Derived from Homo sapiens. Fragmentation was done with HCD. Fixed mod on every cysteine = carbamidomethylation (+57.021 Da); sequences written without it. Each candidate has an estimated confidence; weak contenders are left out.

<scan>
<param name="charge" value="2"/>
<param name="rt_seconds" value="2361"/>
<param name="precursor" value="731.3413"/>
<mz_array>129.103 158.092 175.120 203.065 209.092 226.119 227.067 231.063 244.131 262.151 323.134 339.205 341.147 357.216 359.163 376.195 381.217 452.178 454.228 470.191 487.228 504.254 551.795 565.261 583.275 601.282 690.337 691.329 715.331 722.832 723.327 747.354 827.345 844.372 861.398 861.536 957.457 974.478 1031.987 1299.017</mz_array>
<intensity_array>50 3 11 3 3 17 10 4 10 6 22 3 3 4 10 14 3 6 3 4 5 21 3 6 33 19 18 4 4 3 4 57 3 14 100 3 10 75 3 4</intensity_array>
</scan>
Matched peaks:
175.12,y1
262.15,y2
376.20,y3
504.25,y4
690.34,y5
747.35,y6
861.40,y7
974.48,y8
551.80,y9^2
601.28,b5
715.33,b6
158.09,y1-17
359.16,y3-17
487.23,y4-17
844.37,y7-17
957.46,y8-17
227.07,b2-18
470.19,b4-18
583.28,b5-18
722.83,parent-17^2
203.07,int DD-28
231.06,int DD
244.13,int DK
357.22,int DKL
723.33,parent-17^2 13C
Call: [+42.0106]-SDDKLNGWQNSR, very high
Formula: C60H92N20O23
Share of listed intensity explained: 77%
Bond coverage: 9 of 11
Protein: Protein Smaug homolog 1 (SAMD4A, Q9UPU9)
Position in protein: 183-194
Order taken from the database: S1-D3